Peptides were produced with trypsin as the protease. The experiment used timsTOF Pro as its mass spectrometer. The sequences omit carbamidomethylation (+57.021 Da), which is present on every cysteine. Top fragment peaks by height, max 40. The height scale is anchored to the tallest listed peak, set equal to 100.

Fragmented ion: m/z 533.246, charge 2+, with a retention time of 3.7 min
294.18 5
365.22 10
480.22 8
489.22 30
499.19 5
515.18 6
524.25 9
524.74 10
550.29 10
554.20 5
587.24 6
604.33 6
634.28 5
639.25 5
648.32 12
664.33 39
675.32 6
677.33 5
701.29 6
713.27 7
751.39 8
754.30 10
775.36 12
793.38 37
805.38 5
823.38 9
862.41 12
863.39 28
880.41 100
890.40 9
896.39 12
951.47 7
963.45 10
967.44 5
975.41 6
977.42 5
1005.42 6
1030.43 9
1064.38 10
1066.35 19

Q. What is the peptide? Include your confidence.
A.
- ANSENANAFK - very strong, 99%

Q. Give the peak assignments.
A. y2 +FK at 294.18; y3 +A at 365.22; y5 +AN at 550.29; y6 +N at 664.33; y7 +E at 793.38; y8 +S at 880.41; b6 at 587.24; b7 +N at 701.29; y7-H2O at 775.36; y8-H2O at 862.41; y8-NH3 at 863.39; y9-NH3 at 977.42; y9-NH3 2+ at 489.22; b8-H2O at 754.30; precursor-H2O 2+ at 524.25; precursor-NH3 2+ at 524.74

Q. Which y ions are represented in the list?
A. y2, y3, y5, y6, y7 and y8.